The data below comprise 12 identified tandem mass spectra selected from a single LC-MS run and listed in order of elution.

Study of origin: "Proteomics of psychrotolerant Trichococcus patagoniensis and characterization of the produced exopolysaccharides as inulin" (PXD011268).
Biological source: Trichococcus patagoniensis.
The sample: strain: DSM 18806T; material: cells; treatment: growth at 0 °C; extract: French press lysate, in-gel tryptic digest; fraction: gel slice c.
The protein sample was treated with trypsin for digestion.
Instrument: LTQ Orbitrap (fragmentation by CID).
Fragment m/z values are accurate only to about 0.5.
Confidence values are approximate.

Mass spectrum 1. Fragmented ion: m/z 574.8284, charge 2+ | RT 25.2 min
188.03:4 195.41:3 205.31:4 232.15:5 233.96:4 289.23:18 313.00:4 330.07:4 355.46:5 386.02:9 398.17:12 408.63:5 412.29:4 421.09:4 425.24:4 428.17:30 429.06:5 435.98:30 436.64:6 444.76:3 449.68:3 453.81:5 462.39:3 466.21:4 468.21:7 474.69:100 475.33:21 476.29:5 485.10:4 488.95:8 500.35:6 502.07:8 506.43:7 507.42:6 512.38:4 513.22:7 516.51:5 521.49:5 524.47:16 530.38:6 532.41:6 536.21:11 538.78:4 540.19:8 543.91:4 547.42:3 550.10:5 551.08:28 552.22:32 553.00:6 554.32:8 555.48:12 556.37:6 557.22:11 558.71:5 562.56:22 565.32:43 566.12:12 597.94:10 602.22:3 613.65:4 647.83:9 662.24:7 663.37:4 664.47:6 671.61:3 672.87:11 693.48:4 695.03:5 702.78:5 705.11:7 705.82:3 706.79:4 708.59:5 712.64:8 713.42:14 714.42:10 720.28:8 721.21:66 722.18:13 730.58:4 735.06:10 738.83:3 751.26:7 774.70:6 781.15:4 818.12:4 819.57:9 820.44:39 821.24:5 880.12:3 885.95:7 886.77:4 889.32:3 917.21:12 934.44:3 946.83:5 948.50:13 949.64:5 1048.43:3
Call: TVKVGIN[Deamidated]GFGR
Conf.: near certain, 98%
PTMs: deamidation on N7
Intensity explained: 40%
Residues whose order the peaks leave open: G8-F9, G10-R11
Explained peaks: 474.69 is y_9(2+), 721.21 is y_7, 820.44 is y_8, 435.98 is y_4, 428.17 is b_4, 551.08 is y_5, 524.47 is y_10(2+), 713.42 is b_7, 948.50 is y_9, 722.18 is y_7 13C, 917.21 is b_9, 468.21 is b_5-NH3, 232.15 is y_2, 949.64 is y_9 13C, 429.06 is b_4 13C, 485.10 is b_5

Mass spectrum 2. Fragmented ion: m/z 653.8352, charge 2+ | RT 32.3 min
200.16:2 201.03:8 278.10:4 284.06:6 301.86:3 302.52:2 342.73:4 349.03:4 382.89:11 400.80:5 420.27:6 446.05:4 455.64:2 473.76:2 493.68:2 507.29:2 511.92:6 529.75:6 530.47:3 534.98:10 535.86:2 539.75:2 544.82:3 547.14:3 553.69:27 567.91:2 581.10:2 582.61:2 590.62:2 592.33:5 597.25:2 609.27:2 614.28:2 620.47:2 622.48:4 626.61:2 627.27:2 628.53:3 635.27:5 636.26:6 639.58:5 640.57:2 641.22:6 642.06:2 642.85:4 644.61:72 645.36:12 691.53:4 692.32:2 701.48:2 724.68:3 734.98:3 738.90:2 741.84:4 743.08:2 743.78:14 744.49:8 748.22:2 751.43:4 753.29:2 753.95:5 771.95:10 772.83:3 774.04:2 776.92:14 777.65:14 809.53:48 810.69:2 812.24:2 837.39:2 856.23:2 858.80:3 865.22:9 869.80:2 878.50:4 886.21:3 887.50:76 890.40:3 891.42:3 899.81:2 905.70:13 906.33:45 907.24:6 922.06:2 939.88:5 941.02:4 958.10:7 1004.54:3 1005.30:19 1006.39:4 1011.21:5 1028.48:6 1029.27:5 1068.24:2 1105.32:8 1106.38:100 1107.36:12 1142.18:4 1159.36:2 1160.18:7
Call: TVTVEEIN[Deamidated]AAMK
Conf.: near certain, 99%
PTMs: deamidation on N8
Intensity explained: 56%
Residues whose order the peaks leave open: T1-V2, E6-I7, M11-K12
Explained peaks: 1106.38 is y_10, 887.50 is b_8, 644.61 is parent-H2O(2+), 906.33 is y_8, 553.69 is y_10(2+), 1005.30 is y_9, 776.92 is y_7, 1107.36 is y_10 13C, 382.89 is b_4-H2O, 771.95 is b_7, 534.98 is y_5, 201.03 is b_2, 907.24 is y_8 13C, 284.06 is b_3-H2O, 641.22 is b_6-H2O, 349.03 is y_3, 1006.39 is y_9 13C, 278.10 is y_2, 301.86 is b_3, 772.83 is b_7 13C, 535.86 is y_5 13C, 642.06 is b_6-H2O 13C

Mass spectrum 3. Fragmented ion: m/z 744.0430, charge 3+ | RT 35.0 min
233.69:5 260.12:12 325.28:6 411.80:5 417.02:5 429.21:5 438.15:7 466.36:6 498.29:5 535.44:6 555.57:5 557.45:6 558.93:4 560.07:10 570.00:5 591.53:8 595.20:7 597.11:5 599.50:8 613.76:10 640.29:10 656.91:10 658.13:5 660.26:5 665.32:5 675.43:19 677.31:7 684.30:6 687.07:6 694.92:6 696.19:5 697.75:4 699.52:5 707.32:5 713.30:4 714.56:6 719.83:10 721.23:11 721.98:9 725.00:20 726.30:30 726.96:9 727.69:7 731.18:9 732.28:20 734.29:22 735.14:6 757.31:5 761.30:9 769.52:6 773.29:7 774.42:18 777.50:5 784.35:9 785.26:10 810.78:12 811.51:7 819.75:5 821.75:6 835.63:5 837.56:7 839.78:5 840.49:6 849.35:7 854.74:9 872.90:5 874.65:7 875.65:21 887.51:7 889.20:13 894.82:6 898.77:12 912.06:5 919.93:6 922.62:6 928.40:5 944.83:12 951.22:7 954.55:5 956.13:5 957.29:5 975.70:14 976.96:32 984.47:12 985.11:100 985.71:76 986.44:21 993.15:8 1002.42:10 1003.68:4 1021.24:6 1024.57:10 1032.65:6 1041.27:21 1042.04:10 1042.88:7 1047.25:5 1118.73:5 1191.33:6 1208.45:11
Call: FNGDVEVKDGFFTVN[Deamidated]GKDIK
Conf.: very likely, 95%
PTMs: deamidation on N15
Intensity explained: 31%
Residues whose order the peaks leave open: F1-N2, G3-D4, G10-F11, G16-D18, I19-K20
Explained peaks: 985.11 is y_18(2+), 976.96 is b_18-H2O(2+), 986.44 is b_9-H2O or b_18(2+), 875.65 is y_8, 675.43 is y_6, 774.42 is y_7, 889.20 is b_8, 260.12 is y_2, 898.77 is y_16(2+), 1208.45 is b_11, 785.26 is y_14(2+), 719.83 is b_13-H2O(2+), 613.76 is y_11(2+), 560.07 is y_5, 761.30 is b_7, 849.35 is y_15(2+)

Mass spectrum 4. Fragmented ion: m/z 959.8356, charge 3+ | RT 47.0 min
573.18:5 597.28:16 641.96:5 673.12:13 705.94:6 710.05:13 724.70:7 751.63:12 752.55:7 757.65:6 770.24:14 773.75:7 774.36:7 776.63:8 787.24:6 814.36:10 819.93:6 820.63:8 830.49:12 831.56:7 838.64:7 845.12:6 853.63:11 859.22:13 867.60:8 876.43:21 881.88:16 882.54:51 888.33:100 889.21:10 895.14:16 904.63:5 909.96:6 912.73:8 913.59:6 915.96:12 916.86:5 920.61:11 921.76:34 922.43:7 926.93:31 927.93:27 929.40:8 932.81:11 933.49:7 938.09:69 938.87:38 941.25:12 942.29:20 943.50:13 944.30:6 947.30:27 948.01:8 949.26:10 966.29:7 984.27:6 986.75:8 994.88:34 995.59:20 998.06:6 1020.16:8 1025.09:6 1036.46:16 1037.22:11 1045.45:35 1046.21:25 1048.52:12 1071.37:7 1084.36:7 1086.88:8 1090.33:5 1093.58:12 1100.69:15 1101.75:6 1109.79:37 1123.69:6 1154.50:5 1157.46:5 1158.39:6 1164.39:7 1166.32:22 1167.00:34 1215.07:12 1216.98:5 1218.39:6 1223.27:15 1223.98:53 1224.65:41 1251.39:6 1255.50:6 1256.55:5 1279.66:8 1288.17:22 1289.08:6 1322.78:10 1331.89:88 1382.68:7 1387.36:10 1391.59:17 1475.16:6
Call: LTSQDNQTLSELQLLRDTFGTTAAPR picked at isotope +1
Conf.: very likely, 95%
PTMs: none
Intensity explained: 39%
Residues whose order the peaks leave open: L1-T2, L9-S10, L12-Q13, L14-R16, D17-R26
Explained peaks: 888.33 is b_8, 1331.89 is y_24(2+), 1223.98 is y_22(2+), 1109.79 is y_20(2+), 1045.45 is y_19(2+), 1167.00 is y_21(2+), 921.76 is y_25(3+) or y_9, 994.88 is y_18(2+), 1288.17 is y_23(2+), 895.14 is y_16(2+), 1036.46 is y_10, 597.28 is y_16(3+) or y_11(2+), 1223.27 is b_22-H2O(2+), 770.24 is b_7-NH3, 859.22 is y_23(3+), 710.05 is y_13(2+), 830.49 is y_15(2+), 1093.58 is b_19-H2O(2+), 889.21 is b_8 13C, 1020.16 is b_18-H2O(2+), 787.24 is b_7

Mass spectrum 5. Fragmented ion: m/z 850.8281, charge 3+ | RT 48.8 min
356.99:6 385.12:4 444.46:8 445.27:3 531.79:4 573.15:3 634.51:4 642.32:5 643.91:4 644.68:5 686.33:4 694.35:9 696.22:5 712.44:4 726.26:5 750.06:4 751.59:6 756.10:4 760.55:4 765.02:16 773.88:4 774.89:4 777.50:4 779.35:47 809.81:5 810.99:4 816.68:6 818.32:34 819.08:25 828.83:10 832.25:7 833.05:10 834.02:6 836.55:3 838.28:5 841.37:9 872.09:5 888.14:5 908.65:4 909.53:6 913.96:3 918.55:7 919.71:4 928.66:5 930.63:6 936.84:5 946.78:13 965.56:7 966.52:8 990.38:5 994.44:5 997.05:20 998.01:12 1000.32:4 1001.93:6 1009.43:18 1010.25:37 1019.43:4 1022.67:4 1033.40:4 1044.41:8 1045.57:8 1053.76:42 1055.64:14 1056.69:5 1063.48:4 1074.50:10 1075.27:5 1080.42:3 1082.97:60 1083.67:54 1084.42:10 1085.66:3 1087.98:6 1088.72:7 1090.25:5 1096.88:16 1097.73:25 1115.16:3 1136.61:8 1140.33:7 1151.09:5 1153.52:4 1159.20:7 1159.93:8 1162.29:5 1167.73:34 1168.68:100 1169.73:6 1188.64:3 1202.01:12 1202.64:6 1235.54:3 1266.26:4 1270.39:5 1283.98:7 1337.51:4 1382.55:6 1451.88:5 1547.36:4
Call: TLGLFSNIRPIAVSDSIAHLSPLK picked at isotope +1
Conf.: very likely, 95%
PTMs: none
Intensity explained: 33%
Residues whose order the peaks leave open: T1-L2, G3-L4, S6-A12, I17-A18, P22-L23
Explained peaks: 1082.97 is y_20(2+), 779.35 is y_22(3+), 1053.76 is b_20(2+), 818.32 is a_8, 1167.73 is y_11, 997.05 is b_19(2+), 1009.43 is y_19(2+), 1096.88 is b_21(2+), 1202.01 is b_23(2+), 1074.50 is y_20-NH3(2+) or y_20-H2O(2+), 694.35 is y_6, 1136.61 is b_22-H2O(2+), 965.56 is y_9, 642.32 is b_12(2+), 385.12 is b_4, 836.55 is b_16(2+), 1080.42 is y_10

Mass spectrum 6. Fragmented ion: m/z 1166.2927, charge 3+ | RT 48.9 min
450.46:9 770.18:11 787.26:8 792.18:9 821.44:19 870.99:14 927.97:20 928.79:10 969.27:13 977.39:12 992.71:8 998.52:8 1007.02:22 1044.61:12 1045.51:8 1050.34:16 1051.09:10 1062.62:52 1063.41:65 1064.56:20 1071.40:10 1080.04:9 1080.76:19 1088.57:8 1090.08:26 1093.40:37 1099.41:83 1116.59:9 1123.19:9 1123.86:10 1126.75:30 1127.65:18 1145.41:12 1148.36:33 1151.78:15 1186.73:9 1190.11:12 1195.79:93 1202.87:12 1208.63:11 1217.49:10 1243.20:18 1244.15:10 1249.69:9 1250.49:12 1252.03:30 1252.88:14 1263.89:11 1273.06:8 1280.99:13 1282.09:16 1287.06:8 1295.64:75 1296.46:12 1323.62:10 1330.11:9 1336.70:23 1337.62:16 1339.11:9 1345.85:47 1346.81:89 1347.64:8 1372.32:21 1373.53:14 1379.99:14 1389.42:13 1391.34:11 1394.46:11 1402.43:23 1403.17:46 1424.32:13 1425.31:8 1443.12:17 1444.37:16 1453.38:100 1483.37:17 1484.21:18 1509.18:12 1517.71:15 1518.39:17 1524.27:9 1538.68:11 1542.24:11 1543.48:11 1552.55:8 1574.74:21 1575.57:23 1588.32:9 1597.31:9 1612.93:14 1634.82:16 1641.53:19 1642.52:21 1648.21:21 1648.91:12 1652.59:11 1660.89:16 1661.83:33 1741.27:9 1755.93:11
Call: SIFNETLTSLHEGLVNKEFSSVELTQAAFKR picked at isotope +1
Conf.: very likely, 95%
PTMs: none
Intensity explained: 46%
Residues whose order the peaks leave open: S1-I2, H11-E12, G13-L14, K17-E18, S21-V22, E23-F29
Explained peaks: 1453.38 is y_26(2+), 1195.79 is y_21(2+), 1099.41 is y_29(3+), 1295.64 is y_23(2+), 1063.41 is y_9, 1062.62 is y_19(2+), 1345.85 is y_24(2+), 1403.17 is y_25(2+), 1661.83 is b_30(2+), 1252.03 is y_22(2+), 1336.70 is y_12, 1007.02 is b_18(2+), 1574.74 is y_28(2+), 1648.21 is y_29(2+), 927.97 is y_16(2+), 1064.56 is y_9 13C, 821.44 is y_7 or b_15(2+), 1080.76 is b_19(2+), 1337.62 is y_12 13C, 1517.71 is y_27(2+), 870.99 is y_15(2+), 977.39 is y_17(2+), 1755.93 is b_16, 1123.86 is b_20(2+), 1249.69 is y_11, 1597.31 is b_29(2+), 787.26 is b_7-H2O

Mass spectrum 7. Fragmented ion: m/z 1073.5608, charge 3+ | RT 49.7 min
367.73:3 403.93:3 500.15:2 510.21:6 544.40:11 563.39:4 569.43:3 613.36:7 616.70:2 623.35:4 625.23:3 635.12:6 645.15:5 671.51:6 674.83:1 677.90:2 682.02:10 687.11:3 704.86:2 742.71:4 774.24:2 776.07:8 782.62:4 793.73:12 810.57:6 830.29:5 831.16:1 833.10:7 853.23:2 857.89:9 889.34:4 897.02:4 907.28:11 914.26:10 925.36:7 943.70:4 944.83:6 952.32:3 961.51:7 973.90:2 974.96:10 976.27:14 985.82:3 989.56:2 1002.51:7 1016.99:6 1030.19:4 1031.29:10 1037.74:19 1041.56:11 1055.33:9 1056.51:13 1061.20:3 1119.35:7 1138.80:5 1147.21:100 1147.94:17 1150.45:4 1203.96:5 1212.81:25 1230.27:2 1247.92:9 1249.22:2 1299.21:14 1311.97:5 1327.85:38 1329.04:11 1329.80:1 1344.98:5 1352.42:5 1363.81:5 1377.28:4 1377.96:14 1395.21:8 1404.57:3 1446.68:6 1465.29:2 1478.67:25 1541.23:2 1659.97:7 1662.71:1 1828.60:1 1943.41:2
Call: GGFTTVC[Carbamidomethyl]AMPNLNPVPDTADKFAAIQQLIK picked at isotope +1
Conf.: very likely, 90%
PTMs: carbamidomethylation on C7
Intensity explained: 43%
Residues whose order the peaks leave open: G1-F3, P10-N11, L12-N13, P14-V15, P16-D17, T18-D20, K21-K30
Explained peaks: 1147.21 is y_21(2+), 1327.85 is y_24(2+) or y_12-H2O, 1478.67 is y_27(2+), 1212.81 is y_22(2+), 1377.96 is y_25(2+), 976.27 is y_18-H2O(2+), 907.28 is b_9-H2O, 1041.56 is y_19(2+), 1247.92 is y_23(2+), 925.36 is b_9, 1446.68 is y_13, 1363.81 is b_13, 830.29 is y_15(2+), 563.39 is b_6, 1030.19 is b_20(2+)

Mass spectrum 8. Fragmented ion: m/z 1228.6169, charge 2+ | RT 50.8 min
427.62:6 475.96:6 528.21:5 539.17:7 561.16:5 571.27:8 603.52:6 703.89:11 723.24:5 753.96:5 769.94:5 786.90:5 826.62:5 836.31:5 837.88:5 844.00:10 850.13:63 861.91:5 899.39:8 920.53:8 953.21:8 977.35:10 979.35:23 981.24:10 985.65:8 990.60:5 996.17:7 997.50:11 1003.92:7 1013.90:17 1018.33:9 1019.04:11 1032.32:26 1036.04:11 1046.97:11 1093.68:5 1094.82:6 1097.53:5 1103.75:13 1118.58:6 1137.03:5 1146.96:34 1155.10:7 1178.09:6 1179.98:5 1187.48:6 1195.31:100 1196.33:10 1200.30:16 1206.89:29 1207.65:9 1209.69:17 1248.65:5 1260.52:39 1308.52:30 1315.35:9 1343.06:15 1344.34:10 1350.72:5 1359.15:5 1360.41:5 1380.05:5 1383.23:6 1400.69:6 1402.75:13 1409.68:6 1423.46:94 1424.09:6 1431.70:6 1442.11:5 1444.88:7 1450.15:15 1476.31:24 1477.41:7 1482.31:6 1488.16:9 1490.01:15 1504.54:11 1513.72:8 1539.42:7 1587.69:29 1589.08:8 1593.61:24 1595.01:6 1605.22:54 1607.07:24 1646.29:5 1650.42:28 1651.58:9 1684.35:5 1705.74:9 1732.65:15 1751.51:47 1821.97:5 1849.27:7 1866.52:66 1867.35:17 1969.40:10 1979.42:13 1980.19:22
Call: TFNIIDTGGIDITDEPFMSQIK picked at isotope +1
Conf.: near certain, 99%
PTMs: none
Intensity explained: 49%
Residues whose order the peaks leave open: T1-F2, G9-I10, T13-D14, P16-K22
Explained peaks: 1195.31 is y_10, 1423.46 is y_12, 1866.52 is y_17, 850.13 is y_7, 1751.51 is y_16, 1260.52 is b_12, 1308.52 is y_11, 1587.69 is b_15-H2O, 1650.42 is y_15, 1032.32 is b_10, 1593.61 is y_14, 1476.31 is b_14, 979.35 is y_8, 1867.35 is y_17 13C, 1103.75 is y_20(2+), 1046.97 is y_19(2+), 1196.33 is y_10 13C, 1344.34 is b_13-NH3, 1651.58 is y_15 13C, 571.27 is b_5-H2O, 1477.41 is b_14 13C, 475.96 is b_4, 561.16 is a_5

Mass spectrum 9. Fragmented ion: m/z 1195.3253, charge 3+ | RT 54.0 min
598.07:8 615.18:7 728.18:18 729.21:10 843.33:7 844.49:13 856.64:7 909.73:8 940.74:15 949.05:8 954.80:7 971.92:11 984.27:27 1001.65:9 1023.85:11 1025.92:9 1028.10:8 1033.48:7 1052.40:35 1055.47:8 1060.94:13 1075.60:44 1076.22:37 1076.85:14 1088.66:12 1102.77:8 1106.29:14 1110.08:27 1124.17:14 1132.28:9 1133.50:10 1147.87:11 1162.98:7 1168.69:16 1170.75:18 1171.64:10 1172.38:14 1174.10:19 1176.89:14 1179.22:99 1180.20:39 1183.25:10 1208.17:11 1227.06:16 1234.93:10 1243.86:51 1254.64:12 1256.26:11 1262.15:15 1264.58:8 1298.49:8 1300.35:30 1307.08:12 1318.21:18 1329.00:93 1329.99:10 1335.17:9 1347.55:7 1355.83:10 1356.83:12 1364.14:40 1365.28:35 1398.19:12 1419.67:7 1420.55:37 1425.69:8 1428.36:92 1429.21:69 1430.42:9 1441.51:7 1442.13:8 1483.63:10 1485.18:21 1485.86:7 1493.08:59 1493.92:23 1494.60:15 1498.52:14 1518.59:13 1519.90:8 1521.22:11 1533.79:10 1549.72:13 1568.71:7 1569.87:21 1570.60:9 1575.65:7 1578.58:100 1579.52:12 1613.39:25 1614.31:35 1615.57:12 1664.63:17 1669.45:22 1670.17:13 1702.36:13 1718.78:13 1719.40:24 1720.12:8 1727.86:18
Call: AALTAGLEEAGIEPSKRGEALSIEQFADLANALVK picked at isotope +1
Conf.: very likely, 90%
PTMs: none
Intensity explained: 42%
Residues whose order the peaks leave open: P14-I23, E24-Q25, A30-A32
Explained peaks: 1578.58 is y_30(2+), 1179.22 is y_22(2+), 1329.00 is y_25(2+), 1428.36 is b_28(2+), 1493.08 is y_28(2+), 1243.86 is y_23(2+), 1075.60 is b_32(3+), 1364.14 is y_26(2+), 1614.31 is y_31(2+), 1300.35 is y_24(2+), 1110.08 is y_32(3+), 1719.40 is b_34(2+), 1669.45 is b_33(2+), 1664.63 is y_32(2+), 1262.15 is b_25(2+), 1549.72 is y_29(2+), 1147.87 is y_33(3+), 1133.50 is b_23(2+), 1335.17 is b_26(2+), 856.64 is b_9, 615.18 is y_6, 843.33 is y_8

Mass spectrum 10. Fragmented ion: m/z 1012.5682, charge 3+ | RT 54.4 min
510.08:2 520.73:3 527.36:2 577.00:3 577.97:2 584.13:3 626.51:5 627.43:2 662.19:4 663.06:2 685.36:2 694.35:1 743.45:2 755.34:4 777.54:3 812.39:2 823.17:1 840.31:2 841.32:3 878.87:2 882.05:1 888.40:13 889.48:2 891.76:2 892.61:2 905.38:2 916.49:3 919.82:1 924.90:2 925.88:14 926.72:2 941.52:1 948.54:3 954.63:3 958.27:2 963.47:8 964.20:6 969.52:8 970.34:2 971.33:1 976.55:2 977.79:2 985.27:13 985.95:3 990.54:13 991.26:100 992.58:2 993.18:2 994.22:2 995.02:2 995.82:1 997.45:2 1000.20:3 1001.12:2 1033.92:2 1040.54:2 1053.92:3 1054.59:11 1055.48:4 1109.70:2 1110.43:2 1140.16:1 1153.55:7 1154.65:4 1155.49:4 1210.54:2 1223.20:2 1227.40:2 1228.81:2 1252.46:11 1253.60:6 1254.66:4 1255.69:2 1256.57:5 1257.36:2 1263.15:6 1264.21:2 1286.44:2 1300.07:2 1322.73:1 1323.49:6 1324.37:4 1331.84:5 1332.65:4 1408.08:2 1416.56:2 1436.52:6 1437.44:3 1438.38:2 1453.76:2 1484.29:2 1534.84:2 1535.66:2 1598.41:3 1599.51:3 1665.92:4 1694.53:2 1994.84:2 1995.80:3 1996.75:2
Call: RIQEVEGIEVVAINDLTDAKM[Oxidation]LAHLLK picked at isotope +1
Conf.: near certain, 99%
PTMs: oxidation on M21
Intensity explained: 51%
Residues whose order the peaks leave open: R1-E4, V5-E6, G7-E9, A12-D15, M21-A23, L26-K27
Explained peaks: 991.26 is y_18(2+), 925.88 is b_25(3+), 888.40 is b_24(3+), 1252.46 is b_11, 1054.59 is b_9, 969.52 is y_8, 1153.55 is b_10, 1253.60 is b_11 13C, 1263.15 is b_23(2+), 1256.57 is y_11, 1331.84 is b_24(2+), 1155.49 is y_10, 1665.92 is b_15, 1154.65 is b_10 13C, 755.34 is b_6, 841.32 is y_7, 520.73 is y_9(2+), 1995.80 is b_18 13C, 970.34 is y_8 13C, 527.36 is b_4, 685.36 is y_12(2+), 1994.84 is b_18

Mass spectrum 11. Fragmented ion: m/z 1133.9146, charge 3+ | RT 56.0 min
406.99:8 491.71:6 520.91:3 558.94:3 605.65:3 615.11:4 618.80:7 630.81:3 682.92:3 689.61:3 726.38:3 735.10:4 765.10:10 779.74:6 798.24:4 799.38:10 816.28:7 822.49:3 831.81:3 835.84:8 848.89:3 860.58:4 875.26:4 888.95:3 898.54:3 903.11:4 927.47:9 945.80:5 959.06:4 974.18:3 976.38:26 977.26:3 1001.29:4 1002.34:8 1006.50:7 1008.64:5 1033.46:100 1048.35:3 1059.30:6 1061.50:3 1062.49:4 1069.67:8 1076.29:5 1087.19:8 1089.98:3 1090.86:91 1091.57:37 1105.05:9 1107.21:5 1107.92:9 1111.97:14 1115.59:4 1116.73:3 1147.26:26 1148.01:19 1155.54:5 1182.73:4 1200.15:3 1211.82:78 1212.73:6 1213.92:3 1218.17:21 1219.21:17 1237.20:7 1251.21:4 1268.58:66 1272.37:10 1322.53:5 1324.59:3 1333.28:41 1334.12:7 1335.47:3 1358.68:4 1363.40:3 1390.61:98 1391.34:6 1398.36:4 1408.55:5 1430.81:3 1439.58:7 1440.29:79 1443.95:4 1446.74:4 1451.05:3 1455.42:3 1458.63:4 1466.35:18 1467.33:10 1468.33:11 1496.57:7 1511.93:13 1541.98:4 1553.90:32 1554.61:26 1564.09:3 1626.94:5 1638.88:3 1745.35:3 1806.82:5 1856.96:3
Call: YQDIVDELEIDPSVM[Oxidation]AIISKNYDELIQTK picked at isotope +1
Conf.: near certain, 98%
PTMs: oxidation on M15
Intensity explained: 60%
Residues whose order the peaks leave open: Y1-Q2, D6-E7, P12-I17, I18-S19, K20-L25, Q27-K29
Explained peaks: 1033.46 is y_18(2+), 1390.61 is y_24(2+), 1090.86 is y_19(2+), 1440.29 is y_25(2+), 1211.82 is y_21(2+), 1268.58 is y_22(2+), 1333.28 is b_11 or y_23(2+), 1553.90 is y_27(2+), 1147.26 is y_20(2+), 1218.17 is b_10, 1219.21 is b_10 13C, 1511.93 is b_26(2+), 765.10 is y_20(3+), 927.47 is y_24(3+), 1105.05 is b_9, 406.99 is b_3, 1087.19 is b_9-H2O, 1496.57 is y_26(2+), 1251.21 is y_10, 974.18 is b_17(2+), 1455.42 is b_25(2+)

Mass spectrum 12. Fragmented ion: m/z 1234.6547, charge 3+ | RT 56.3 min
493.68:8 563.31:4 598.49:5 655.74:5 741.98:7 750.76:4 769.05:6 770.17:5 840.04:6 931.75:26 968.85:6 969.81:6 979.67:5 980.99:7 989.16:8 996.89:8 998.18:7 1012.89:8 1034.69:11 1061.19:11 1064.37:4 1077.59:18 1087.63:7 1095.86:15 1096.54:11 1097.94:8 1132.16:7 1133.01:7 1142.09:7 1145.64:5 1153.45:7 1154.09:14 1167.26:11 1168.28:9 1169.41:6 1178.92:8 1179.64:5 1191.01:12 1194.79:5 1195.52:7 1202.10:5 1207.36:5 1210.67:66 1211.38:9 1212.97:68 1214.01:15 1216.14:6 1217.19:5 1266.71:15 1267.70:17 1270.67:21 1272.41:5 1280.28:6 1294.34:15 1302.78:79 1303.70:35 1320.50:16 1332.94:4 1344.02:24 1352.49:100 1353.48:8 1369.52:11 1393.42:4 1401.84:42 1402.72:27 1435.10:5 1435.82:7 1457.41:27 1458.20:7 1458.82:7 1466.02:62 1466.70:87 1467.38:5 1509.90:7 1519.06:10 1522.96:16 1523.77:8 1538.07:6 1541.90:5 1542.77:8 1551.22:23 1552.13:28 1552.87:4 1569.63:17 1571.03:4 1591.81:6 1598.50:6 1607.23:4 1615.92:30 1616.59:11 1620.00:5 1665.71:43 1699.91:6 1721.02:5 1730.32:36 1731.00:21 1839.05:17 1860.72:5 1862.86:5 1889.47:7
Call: IQEVEGIEVVAINDLTDAKM[Oxidation]LAHLLKYDTTQGR picked at isotope +2
Conf.: near certain, 98%
PTMs: oxidation on M20
Intensity explained: 47%
Residues whose order the peaks leave open: I1-Q2, A11-I12, N13-D14, L15-T16, A18-H23, L24-D28, T29-R33
Explained peaks: 1352.49 is y_24(2+), 1466.70 is y_26(2+), 1302.78 is y_23(2+), 1210.67 is y_21(2+), 1665.71 is y_30(2+), 1401.84 is y_25(2+), 1730.32 is y_31(2+), 1615.92 is y_29(2+), 1457.41 is y_26-H2O(2+), 931.75 is y_16(2+), 1551.22 is y_28(2+), 1077.59 is y_29(3+), 1839.05 is b_17, 1569.63 is b_28(2+), 1522.96 is y_27(2+), 1095.86 is y_19(2+), 1154.09 is y_20(2+) or y_31(3+), 1034.69 is y_28(3+), 1096.54 is b_10, 989.16 is y_17(2+), 1509.90 is b_14, 1194.79 is y_10